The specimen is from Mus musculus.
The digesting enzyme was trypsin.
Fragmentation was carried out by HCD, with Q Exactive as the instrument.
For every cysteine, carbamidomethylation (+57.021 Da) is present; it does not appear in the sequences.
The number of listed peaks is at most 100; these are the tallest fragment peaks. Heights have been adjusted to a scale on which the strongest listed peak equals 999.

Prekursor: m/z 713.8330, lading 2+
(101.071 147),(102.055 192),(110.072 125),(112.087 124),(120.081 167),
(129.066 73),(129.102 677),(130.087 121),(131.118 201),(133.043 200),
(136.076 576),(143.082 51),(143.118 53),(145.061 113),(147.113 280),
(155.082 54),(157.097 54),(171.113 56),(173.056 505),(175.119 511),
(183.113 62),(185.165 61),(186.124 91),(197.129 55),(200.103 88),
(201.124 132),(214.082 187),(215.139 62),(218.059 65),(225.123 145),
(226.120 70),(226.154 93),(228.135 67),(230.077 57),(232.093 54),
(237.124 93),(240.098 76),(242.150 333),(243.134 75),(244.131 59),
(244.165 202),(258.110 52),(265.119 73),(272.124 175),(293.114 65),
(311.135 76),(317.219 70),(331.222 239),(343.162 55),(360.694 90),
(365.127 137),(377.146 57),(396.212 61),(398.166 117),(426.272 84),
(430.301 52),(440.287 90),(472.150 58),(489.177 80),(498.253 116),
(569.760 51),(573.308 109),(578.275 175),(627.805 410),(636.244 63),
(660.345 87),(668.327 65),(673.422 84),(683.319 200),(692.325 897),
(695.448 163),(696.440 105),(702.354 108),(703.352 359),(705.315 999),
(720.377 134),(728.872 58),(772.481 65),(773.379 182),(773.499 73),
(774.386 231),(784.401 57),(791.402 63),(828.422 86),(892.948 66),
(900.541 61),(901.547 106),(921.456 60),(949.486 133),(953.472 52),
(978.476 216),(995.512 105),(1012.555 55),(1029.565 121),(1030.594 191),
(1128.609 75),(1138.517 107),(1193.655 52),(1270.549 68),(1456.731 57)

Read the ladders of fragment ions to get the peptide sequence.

At charge 2+, a precursor m/z of 713.8330 gives a neutral mass of 1425.651 Da.

y series from the C-terminal end, starting value H2O + H+ (19.018):
y1 175.119: +156.101 = R
y2 331.222: +156.103 = R
y ion 720.377: +389.155 = a stretch of undetermined residues
y ion 995.512: +275.135 = a gap that may be F + Q, or K + M(+15.99) (this step gives no order)
From the end of the y ladder to the whole peptide (MH+): 431.15 = a stretch of undetermined residues

Beginning at a proton (1.007), read the b ions from the N-terminus:
b ion 173.056: +172.049 = a gap that may be D + G (this step gives no order)
b ion 272.124: +99.068 = V
b ion 489.177: +217.053 = a gap that may be C(+57.02) + G (this step gives no order)
b ion 636.244: +147.067 = F

Across the two ladders, b 272.124 to the complement of y 995.512: 160.03 = C(+57.02)
Across the two ladders, b 489.177 to the complement of y 995.512: 57.02 = G
Across the two ladders, b 636.244 to the complement of y 720.377: 71.04 = A

Together the steps give [172.049 Da]VCGFA[389.155 Da]RR, with each open stretch written as its mass.

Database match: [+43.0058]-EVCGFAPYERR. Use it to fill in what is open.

172.049 = [+43.0058]-E (calculated 172.048)
389.155 = PYE (calculated 389.159)
The whole peptide comes to 1425.646 Da, against 1425.651 measured.

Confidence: very likely, 90%
Peak labels: {"102.055": "E immonium", "112.087": "R-NH3 immonium", "120.081": "F immonium", "133.043": "C(cam) immonium", "136.076": "Y immonium", "145.061": "a1", "173.056": "b1", "175.119": "y1", "244.131": "a2", "272.124": "b2", "331.222": "y2", "360.694": "y5++", "365.127": "internal CGF", "396.212": "y6++", "489.177": "b4", "498.253": "y8++", "569.760": "y9-NH3++", "578.275": "y9++", "627.805": "y10++", "636.244": "b5", "703.352": "y5-NH3", "705.315": "prec-NH3++", "720.377": "y5", "774.386": "y6-NH3", "921.456": "y7-NH3", "978.476": "y8-NH3", "995.512": "y8", "1138.517": "y9-NH3"}